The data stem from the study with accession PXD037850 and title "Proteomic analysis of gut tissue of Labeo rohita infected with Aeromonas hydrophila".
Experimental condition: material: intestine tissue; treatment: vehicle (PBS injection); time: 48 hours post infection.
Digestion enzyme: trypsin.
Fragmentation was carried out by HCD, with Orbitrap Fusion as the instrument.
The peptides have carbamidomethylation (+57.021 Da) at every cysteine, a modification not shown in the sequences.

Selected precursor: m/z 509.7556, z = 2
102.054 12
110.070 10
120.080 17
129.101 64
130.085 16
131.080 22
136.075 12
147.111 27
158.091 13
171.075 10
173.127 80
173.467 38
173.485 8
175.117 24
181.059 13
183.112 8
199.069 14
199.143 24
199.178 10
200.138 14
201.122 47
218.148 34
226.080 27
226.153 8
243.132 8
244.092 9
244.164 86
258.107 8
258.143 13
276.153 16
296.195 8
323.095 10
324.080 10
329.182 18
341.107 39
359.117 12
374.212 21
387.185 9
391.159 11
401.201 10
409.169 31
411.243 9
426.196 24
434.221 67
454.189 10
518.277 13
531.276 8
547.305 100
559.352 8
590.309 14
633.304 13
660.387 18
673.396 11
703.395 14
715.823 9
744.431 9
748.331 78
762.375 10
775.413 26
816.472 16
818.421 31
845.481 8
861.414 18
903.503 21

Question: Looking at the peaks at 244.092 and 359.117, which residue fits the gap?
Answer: A residue mass of 115.027, that of aspartate (D), matches the observed gap of 115.025.

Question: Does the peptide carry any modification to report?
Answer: No modification to report.

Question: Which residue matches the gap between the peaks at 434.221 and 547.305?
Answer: Observed 113.084, residue mass 113.084, matched to leucine or isoleucine (L/I).

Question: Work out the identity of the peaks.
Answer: {"147.111": "y1 +K", "218.148": "y2 +A", "434.221": "y4 +SE", "547.305": "y5 +I", "660.387": "y6 +I", "775.413": "y7 +D", "244.092": "b2 +EN", "359.117": "b3 +D", "129.101": "y1-H2O", "130.085": "y1-NH3", "200.138": "y2-H2O", "201.122": "y2-NH3", "329.182": "y3-H2O", "226.080": "b2-H2O", "341.107": "b3-H2O", "454.189": "b4-H2O", "102.054": "a1", "401.201": "ISEA internal"}

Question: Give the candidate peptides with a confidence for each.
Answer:
1. ENDIISEAK (near certain)

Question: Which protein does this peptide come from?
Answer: Alpha-1,3-mannosyl-glyco 4-beta-N-acetylglucosaminyltransferase B-like protein (ROHU_029517, A0A498LVP1), residues 109 to 117.

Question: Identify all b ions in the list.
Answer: b2 and b3.

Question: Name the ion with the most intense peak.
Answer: The peak at m/z 547.305 comes from y5, that is, the last 5 residues (ISEAK), charge 1+.